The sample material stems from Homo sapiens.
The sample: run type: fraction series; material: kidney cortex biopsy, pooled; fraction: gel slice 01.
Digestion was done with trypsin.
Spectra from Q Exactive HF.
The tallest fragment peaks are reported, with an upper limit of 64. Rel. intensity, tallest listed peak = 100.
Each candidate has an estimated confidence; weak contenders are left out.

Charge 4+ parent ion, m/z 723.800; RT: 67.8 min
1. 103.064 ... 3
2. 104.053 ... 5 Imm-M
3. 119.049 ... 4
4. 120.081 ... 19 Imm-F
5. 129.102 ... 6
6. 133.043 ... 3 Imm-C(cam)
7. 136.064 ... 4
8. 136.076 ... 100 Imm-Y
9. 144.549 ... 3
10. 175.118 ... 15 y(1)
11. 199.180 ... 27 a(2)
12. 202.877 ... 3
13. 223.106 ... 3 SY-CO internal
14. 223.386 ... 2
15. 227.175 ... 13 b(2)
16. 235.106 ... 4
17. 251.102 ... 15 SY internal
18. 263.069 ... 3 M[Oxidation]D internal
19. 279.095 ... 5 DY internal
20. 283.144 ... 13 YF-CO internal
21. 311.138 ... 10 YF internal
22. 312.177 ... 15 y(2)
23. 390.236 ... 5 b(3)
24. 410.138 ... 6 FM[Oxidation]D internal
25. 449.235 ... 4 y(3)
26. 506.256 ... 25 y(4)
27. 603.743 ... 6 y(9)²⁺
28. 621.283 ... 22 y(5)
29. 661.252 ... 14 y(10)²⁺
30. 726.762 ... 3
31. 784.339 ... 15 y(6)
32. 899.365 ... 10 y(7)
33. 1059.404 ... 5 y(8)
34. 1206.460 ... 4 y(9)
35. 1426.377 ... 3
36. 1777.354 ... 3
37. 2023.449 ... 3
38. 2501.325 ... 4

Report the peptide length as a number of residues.
22 amino acid residues.

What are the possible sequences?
{"LLYFM[Oxidation]DSYLDYMDFC[Carbamidomethyl]DYN[Deamidated]GHHR": "probable", "LLYFMDSYLDYM[Oxidation]DFC[Carbamidomethyl]DYN[Deamidated]GHHR": "outside chance"}
Localization is not certain.